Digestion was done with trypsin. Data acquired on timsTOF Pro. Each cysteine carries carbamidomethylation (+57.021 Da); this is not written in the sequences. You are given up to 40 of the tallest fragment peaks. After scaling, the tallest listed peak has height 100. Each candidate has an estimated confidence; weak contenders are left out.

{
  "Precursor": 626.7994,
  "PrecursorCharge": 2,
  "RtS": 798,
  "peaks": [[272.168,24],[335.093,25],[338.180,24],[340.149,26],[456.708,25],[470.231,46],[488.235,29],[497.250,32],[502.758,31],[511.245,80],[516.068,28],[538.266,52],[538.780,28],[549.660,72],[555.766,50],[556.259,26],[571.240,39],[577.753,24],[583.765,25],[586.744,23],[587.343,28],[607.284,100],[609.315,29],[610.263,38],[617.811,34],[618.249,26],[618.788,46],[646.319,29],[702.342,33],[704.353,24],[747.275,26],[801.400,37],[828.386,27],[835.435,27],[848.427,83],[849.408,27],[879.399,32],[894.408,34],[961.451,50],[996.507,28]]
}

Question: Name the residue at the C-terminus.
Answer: That is asparagine (N).

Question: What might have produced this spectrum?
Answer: AADFQLHTHVN (98%)

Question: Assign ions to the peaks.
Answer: 470.23 is y4; 607.28 is y5; 848.43 is y7; 555.77 is y9++; 646.32 is b6; 511.25 is b9++; 617.81 is p-H2O++; 338.18 is int(THV)

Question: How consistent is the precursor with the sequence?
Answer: Referenced to the computed m/z of 626.8071, the error is -12.3 ppm.